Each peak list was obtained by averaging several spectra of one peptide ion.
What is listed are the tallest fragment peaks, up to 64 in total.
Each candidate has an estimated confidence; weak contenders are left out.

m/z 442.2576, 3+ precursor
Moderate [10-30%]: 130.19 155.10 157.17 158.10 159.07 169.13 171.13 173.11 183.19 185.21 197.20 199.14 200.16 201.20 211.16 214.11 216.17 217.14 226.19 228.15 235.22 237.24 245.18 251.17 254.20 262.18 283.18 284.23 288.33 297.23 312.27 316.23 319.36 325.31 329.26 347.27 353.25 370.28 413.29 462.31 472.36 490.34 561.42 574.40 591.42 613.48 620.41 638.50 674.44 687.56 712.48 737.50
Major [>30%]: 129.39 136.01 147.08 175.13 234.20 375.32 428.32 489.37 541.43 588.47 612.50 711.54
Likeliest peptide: PKPVSEVVNISR
Confidence: 99%
Modified residues: none
Elemental formula: C58H101N17O18
Monoisotopic mass: 1323.7510 Da
Bonds covered: 7 of 11
Identified fragments: y1 175.13, y2 262.18, y3 375.32, y4 489.37, y5 588.47, y6 687.56, b2 226.19, b6 638.50, b7 737.50, y1-H2O 157.17, y4-NH3 472.36, b6-H2O 620.41, y2-NH3 or y4++ 245.18, y4 13C 490.34

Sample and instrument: Organism: Zea mays. Ion dissociation was performed by HCD. Low-resolution MS/MS; allow 0.5 m/z on fragment masses.